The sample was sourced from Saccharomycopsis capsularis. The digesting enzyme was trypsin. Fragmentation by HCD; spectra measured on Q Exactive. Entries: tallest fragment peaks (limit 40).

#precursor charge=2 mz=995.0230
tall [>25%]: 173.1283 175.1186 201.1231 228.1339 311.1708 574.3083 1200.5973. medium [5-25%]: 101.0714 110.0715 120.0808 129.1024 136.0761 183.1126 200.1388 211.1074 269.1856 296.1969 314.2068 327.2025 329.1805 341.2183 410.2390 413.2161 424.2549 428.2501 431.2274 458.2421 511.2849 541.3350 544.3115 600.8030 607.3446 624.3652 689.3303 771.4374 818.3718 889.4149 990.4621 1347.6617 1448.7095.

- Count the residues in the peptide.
  17 residues.

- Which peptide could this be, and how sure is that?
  {"TVINLTFPLTAEDYVHR": "very strong"}

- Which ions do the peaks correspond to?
    110.0715 H immonium
  120.0808 F immonium
  136.0761 Y immonium
  173.1283 a2
  175.1186 y1
  183.1126 b2-18
  200.1388 int. IN-28
  201.1231 b2
  228.1339 int. IN
  296.1969 b3-18
  311.1708 int. NLT-18
  314.2068 b3
  327.2025 int. VIN
  329.1805 int. NLT
  341.2183 int. INL
  410.2390 b4-18
  428.2501 b4
  541.3350 b5
  574.3083 y4
  600.8030 y10^2+
  624.3652 b6-18
  689.3303 y5
  771.4374 b7-18
  818.3718 y6
  889.4149 y7
  990.4621 y8
  1200.5973 y10
  1347.6617 y11
  1448.7095 y12

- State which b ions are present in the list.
  b2, b3, b4 and b5.

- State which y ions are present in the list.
  y1, y4, y5, y6, y7, y8, y10, y11 and y12.